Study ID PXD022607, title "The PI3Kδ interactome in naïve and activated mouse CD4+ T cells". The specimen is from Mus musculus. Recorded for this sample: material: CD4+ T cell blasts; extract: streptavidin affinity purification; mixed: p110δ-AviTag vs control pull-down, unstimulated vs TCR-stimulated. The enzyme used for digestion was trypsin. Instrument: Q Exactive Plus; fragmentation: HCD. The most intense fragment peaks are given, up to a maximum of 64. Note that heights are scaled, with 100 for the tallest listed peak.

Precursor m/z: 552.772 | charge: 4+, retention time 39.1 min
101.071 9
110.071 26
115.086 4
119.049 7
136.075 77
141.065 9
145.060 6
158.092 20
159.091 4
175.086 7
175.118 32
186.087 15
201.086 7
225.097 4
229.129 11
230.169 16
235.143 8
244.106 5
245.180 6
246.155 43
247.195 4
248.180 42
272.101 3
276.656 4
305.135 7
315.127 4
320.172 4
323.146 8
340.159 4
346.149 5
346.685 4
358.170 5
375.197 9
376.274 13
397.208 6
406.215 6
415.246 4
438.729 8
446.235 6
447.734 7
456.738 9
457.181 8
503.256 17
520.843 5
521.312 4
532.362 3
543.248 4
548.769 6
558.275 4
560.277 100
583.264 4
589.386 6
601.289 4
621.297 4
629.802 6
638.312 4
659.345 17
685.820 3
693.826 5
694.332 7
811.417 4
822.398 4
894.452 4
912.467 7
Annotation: 101.071 Q immonium, 110.071 H immonium, 136.075 Y immonium, 145.060 internal SG, 158.092 y1-NH3, 159.091 W immonium, 175.118 y1, 186.087 internal GQ, 201.086 internal AE, 225.097 internal HS, 229.129 y2-NH3, 230.169 intact tag, 246.155 y2, 276.656 b3++, 315.127 internal GGAE, 320.172 b4++, 346.685 b5-H2O++, 358.170 y3-NH3, 375.197 y3, 397.208 b6-H2O++, 406.215 b6++, 415.246 b2, 446.235 y4, 447.734 b7-H2O++, 456.738 b7++, 503.256 y5, 543.248 y6-NH3, 548.769 b8-H2O++, 560.277 y6, 601.289 b9++, 629.802 b10++, 659.345 y7, 693.826 b11++, 694.332 b11++ 13C, 811.417 b6, 822.398 y8, 894.452 b7-H2O, 912.467 b7
Best candidate: (tmt)-NAHSATTW(ox)SGQYVGGAEAR, probability 75%
Precursor neutral mass: 2207.059 Da